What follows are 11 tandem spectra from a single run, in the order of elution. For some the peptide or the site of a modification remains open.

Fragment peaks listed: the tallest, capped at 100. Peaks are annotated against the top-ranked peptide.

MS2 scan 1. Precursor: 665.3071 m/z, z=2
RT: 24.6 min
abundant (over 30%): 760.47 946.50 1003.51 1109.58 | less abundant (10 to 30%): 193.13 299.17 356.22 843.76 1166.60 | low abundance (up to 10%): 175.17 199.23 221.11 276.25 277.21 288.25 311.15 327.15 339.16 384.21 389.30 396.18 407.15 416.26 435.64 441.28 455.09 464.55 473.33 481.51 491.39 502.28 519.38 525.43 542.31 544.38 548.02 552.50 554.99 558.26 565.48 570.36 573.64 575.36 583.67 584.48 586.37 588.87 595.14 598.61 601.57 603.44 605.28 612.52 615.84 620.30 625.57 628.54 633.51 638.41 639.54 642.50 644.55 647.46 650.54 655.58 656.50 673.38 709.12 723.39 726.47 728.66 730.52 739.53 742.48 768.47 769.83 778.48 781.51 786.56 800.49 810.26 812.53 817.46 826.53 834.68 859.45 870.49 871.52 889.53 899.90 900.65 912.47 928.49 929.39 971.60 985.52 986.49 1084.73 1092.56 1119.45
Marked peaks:
175.17	y1+
288.25	y2+
416.26	y3+
544.38	y4+
673.38	y5+
760.47	y6+
889.53	y7+
946.50	y8+
1109.58	y9+
384.21	b2+
441.28	b3+
570.36	b4+
742.48	y6-H2O+
871.52	y7-H2O+
928.49	y8-H2O+
1092.56	y9-NH3+
193.13	a1+
356.22	a2+
542.31	a4+
Proposed sequence: (+57.02)-YYGESEQQLR
Match confidence: 50%
Other possibilities: YYGE(+57.02)SEQQLR - 20%

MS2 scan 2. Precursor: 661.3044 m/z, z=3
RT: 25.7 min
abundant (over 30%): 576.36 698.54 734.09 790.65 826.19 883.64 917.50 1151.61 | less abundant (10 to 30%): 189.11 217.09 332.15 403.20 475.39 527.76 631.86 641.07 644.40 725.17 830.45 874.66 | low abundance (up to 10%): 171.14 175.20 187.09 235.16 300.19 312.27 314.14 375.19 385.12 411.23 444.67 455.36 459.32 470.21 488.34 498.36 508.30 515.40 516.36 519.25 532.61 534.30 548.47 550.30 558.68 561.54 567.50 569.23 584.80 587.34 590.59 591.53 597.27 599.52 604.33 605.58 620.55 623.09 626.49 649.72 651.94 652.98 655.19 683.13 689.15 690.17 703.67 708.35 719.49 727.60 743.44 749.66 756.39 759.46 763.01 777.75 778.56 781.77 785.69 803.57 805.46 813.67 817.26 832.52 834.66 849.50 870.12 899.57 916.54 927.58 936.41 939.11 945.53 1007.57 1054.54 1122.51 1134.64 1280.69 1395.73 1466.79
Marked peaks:
175.20	y1+
312.27	y2+
459.32	y3+
644.40	y5+
759.46	y6+
830.45	y7+
917.50	y8+
1054.54	y9+
527.76	y9++
1151.61	y10+
576.36	y10++
1280.69	y11+
641.07	y11++
1466.79	y13+
734.09	y13++
790.65	y14++
826.19	y15++
883.64	y16++
217.09	b2+
332.15	b3+
403.20	b4+
516.36	b5+
567.50	y10-H2O++
631.86	y11-H2O++
874.66	y16-H2O++
314.14	b3-H2O+
189.11	a2+
698.54	y12++ or b14++
725.17	y13-H2O++ or y13-NH3++
Proposed sequence: SEDALADEPHSADGKFHR
Match confidence: 99%
Cleavages seen: 14 of 17 | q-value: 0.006

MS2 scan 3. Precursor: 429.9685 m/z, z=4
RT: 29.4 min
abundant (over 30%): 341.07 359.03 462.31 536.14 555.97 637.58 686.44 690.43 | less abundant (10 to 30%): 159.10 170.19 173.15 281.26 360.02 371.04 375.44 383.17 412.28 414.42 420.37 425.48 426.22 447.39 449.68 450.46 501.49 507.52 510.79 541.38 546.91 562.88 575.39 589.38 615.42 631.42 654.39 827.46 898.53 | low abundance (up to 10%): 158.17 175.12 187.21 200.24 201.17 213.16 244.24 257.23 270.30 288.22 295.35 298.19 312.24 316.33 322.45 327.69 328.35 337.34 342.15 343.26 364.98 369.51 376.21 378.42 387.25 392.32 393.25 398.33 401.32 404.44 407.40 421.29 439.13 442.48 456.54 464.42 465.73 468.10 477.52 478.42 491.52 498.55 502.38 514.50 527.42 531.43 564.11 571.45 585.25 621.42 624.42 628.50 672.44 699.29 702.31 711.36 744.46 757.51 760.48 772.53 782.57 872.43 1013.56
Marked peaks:
175.12	y1+
462.31	y4+
575.39	y5+
690.43	y6+
827.46	y7+
414.42	y7++
898.53	y8+
449.68	y8++
1013.56	y9+
507.52	y9++
555.97	y10++
371.04	y10+++
637.58	y11++
510.79	y14+++
244.24	b2+
571.45	b10++
672.44	y6-H2O+
426.22	b4-NH3+
589.38	b5-NH3+
686.44	b6-NH3+
159.10	W immonium
Proposed sequence: WGAKYPDAHDLSSLR at M+1
Match confidence: 99%
Cleavages seen: 11 of 14 | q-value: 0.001

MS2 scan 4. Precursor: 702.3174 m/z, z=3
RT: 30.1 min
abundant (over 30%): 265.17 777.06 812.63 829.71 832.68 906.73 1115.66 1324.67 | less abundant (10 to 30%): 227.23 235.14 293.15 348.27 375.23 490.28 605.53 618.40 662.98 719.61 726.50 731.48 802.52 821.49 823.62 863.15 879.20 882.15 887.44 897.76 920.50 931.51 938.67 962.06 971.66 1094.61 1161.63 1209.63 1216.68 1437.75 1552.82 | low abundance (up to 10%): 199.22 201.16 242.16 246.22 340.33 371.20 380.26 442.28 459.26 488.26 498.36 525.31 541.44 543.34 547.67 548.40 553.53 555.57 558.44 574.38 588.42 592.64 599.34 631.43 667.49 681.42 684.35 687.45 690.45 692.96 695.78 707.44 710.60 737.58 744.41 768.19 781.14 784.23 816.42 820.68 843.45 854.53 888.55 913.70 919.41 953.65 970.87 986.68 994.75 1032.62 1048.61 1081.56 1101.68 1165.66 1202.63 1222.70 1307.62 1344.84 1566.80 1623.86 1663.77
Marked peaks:
246.22	y2+
375.23	y3+
490.28	y4+
618.40	y5+
731.48	y6+
802.52	y7+
931.51	y8+
1094.61	y9+
547.67	y9++
1209.63	y10+
605.53	y10++
1324.67	y11+
662.98	y11++
1437.75	y12+
719.61	y12++
1552.82	y13+
777.06	y13++
1623.86	y14+
812.63	y14++
863.15	y15++
906.73	y16++
970.87	y17++
293.15	b2+
380.26	b3+
687.45	b12++
1307.62	y11-NH3+
962.06	y17-H2O++
265.17	a2+
Proposed sequence: YESTADLDDYEALKDEAR at M+1
Match confidence: 99%
Cleavages seen: 16 of 17 | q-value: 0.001

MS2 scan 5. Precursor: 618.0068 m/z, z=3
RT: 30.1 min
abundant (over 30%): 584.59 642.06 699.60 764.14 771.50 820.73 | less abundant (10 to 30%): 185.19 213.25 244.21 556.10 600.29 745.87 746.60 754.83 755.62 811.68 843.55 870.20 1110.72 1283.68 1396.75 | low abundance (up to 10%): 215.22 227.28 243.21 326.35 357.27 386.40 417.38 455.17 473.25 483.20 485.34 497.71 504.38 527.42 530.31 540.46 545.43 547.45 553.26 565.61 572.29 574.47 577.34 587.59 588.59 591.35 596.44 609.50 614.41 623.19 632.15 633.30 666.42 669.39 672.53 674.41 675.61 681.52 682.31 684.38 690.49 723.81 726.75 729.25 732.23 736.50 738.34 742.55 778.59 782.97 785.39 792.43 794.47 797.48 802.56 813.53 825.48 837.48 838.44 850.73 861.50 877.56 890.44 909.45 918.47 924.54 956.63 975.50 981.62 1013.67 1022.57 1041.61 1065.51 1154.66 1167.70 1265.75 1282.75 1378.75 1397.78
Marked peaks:
244.21	y2+
357.27	y3+
485.34	y4+
614.41	y5+
843.55	y7+
956.63	y8+
1013.67	y9+
1110.72	y10+
1167.70	y11+
584.59	y11++
1282.75	y12+
642.06	y12++
699.60	y13++
764.14	y14++
820.73	y15++
870.20	y16++
213.25	b2+
326.35	b3+
684.38	b13++
596.44	y5-H2O+
690.49	y13-H2O++
811.68	y15-H2O++
185.19	a2+
556.10	y10++ or b11++
Proposed sequence: LVIEDN(+0.98)GPGITKEQLPK
Match confidence: 95%
Cleavages seen: 14 of 16 | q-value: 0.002

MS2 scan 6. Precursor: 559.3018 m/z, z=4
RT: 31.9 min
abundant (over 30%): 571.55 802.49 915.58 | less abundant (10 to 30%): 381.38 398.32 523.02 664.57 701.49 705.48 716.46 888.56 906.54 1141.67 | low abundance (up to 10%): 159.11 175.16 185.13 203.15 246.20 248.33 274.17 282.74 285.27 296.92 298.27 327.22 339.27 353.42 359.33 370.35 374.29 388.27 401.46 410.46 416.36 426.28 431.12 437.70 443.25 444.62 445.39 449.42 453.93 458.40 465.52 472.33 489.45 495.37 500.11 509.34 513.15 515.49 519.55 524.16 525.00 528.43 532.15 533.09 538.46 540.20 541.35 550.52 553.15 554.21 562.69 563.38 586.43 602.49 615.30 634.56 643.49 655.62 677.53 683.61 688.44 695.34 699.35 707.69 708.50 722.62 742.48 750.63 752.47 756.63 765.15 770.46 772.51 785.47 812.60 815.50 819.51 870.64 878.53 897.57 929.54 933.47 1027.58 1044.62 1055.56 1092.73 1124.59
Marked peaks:
175.16	y1+
246.20	y2+
374.29	y3+
602.49	y5+
716.46	y6+
815.50	y7+
929.54	y8+
465.52	y8++
1044.62	y9+
523.02	y9++
1141.67	y10+
571.55	y10++
664.57	y11++
765.15	y13++
285.27	b2+
398.32	b3+
495.37	b4+
705.48	b6+
819.51	b7+
906.54	b8+
1092.73	b9+
688.44	b6-NH3+
802.49	b7-NH3+
888.56	b8-H2O+
370.35	a3+
381.38	y10+++ or b3-NH3+
159.11	W immonium
Proposed sequence: QRLPPLNSWPDNVNLDKAR at M+1
Match confidence: 99%
Cleavages seen: 15 of 18 | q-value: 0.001

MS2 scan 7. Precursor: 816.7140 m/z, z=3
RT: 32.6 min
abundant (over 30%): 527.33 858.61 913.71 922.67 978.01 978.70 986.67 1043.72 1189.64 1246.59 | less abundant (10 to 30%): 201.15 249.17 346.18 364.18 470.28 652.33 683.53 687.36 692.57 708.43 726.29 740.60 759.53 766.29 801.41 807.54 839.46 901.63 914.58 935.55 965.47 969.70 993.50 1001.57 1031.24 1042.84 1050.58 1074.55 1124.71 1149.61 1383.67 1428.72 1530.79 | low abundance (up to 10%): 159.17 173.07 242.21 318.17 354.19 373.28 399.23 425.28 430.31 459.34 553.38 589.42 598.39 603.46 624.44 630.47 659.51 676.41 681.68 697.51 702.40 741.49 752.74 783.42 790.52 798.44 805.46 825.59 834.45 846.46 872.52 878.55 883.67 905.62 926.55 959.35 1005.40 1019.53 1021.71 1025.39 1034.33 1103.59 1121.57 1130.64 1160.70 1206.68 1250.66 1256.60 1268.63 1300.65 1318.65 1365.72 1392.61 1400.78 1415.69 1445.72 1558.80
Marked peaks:
430.31	y3+
527.33	y4+
687.36	y5+
834.45	y6+
935.55	y7+
1050.58	y8+
1149.61	y9+
1246.59	y10+
1383.67	y11+
692.57	y11++
1530.79	y12+
766.29	y12++
801.41	y13++
858.61	y14++
922.67	y15++
986.67	y16++
1042.84	y17++
1124.71	y18++
201.15	b2+
364.18	b3+
1365.72	y11-H2O+
683.53	y11-H2O++
913.71	y15-H2O++
346.18	b3-H2O+
872.52	b15-H2O++
173.07	a2+
Proposed sequence: EAYLQQNAFHPVDTFC(+57.02)PPE(+57.02)K
Match confidence: 70%

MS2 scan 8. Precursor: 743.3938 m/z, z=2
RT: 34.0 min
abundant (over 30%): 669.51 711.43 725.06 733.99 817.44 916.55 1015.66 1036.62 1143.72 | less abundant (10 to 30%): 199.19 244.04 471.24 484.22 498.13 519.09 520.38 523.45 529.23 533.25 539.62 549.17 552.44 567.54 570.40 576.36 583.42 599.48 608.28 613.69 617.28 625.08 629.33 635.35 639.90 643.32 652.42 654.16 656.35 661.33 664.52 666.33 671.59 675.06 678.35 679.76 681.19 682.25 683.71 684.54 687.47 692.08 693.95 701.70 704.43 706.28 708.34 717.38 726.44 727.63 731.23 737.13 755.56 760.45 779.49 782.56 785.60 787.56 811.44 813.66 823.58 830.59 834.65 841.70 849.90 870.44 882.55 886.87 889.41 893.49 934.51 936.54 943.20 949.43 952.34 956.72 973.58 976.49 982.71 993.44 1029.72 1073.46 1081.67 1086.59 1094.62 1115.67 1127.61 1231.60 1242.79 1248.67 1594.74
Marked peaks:
533.25	y5+
661.33	y6+
760.45	y7+
817.44	y8+
916.55	y9+
1015.66	y10+
1086.59	y11+
1143.72	y12+
1242.79	y13+
244.04	b2+
471.24	b5+
570.40	b6+
669.51	b7+
726.44	b8+
652.42	b7-NH3+
708.34	b8-H2O+
936.54	b10-NH3+
733.99	p-H2O++
727.63	b8+ M+1
Proposed sequence: N(+0.98)QVGAVVGVQPFGGR
Match confidence: 80%
Other possibilities: NQ(+0.98)VGAVVGVQPFGGR - 15%

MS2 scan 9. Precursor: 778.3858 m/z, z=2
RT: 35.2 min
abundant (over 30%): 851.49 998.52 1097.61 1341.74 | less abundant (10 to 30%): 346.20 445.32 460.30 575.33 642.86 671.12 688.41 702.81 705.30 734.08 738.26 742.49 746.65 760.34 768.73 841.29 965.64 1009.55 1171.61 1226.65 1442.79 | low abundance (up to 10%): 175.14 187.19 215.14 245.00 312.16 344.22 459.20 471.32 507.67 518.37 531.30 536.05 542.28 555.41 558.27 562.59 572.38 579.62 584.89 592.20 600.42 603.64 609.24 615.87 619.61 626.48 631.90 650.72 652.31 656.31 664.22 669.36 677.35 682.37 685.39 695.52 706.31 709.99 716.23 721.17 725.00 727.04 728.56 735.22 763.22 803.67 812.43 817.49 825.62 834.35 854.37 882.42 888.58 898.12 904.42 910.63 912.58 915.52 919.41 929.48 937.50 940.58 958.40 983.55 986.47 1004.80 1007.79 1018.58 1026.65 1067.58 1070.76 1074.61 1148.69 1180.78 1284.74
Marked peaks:
175.14	y1+
460.30	y4+
575.33	y5+
688.41	y6+
851.49	y7+
998.52	y8+
1097.61	y9+
1226.65	y10+
1341.74	y11+
1442.79	y12+
215.14	b2+
459.20	b4+
705.30	b6+
834.35	y7-NH3+
312.16	b3-H2O+
187.19	a2+
677.35	a6+
706.31	b6+ M+1
Proposed sequence: ITDEVFYLN(+0.98)GVER
Match confidence: 99%
Cleavages seen: 10 of 12 | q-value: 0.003

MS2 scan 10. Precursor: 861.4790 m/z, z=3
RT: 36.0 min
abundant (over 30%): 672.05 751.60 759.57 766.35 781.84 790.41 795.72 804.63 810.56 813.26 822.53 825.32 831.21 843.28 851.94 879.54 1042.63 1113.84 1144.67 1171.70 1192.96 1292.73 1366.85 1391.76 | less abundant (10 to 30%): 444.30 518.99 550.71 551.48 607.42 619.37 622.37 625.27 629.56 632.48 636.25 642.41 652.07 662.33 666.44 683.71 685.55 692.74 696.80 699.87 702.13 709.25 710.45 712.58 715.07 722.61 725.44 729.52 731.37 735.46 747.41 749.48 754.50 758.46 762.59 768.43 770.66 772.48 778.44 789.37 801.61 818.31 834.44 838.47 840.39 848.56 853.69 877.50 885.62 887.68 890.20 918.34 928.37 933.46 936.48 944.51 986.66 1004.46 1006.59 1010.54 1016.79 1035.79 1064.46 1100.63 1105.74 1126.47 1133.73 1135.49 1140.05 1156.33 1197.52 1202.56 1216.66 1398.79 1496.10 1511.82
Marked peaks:
709.25	y6+
766.35	y7+
879.54	y8+
1042.63	y9+
1171.70	y10+
1398.79	y12+
699.87	y12++
813.26	y14++
1016.79	y18++
1192.96	y22++
795.72	y22+++
1100.63	b21++
749.48	y13++ or y7-NH3+
Proposed sequence: VVPPGTGIVHQVNLEYLGQVVHAR
Match confidence: 99%
Cleavages seen: 10 of 23 | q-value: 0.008

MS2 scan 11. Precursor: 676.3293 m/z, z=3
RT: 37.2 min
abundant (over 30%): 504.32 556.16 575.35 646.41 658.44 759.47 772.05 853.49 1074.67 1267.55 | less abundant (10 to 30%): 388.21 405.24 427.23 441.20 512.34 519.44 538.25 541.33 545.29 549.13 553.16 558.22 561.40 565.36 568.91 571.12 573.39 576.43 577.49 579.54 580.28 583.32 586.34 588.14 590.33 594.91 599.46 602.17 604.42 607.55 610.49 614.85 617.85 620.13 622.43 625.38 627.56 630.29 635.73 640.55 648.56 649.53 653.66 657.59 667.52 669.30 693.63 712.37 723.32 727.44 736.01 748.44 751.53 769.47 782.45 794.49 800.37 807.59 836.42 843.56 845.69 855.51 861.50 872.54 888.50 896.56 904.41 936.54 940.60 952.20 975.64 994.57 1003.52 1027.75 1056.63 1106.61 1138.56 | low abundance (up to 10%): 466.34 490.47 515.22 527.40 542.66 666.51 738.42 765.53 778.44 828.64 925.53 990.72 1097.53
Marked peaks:
405.24	y3+
504.32	y4+
575.35	y5+
646.41	y6+
759.47	y7+
888.50	y8+
1003.52	y9+
1074.67	y10+
736.01	y14++
388.21	b5+
556.16	b7+
782.45	b9+
853.49	b10+
427.23	b10++
512.34	b12++
1138.56	b13+
1267.55	b14+
538.25	b7-H2O+ or y10++
576.43	y5+ M+1
Proposed sequence: DSAGGPAPEAVADELAAVETR at M+1
Match confidence: 99%
Cleavages seen: 12 of 20 | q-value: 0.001

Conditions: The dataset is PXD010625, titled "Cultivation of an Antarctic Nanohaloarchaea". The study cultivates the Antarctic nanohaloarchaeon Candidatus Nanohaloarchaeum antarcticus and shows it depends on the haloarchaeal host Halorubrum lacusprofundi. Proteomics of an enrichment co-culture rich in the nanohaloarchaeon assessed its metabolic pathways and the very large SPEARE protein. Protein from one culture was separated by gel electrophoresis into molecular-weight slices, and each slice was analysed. Sample details: run type: fraction series; organism: Candidatus Nanohaloarchaeum antarcticus with Halorubrum lacusprofundi (enrichment co-culture); material: cells (whole cell protein extract); extract: SDS-PAGE gel slice, in-gel trypsin digest; fraction: gel slice 95-175 kDa. The proteins were cleaved with trypsin. Which instrument? Orbitrap Fusion Lumos. Fragment masses are of low resolution, good to about 0.5 m/z.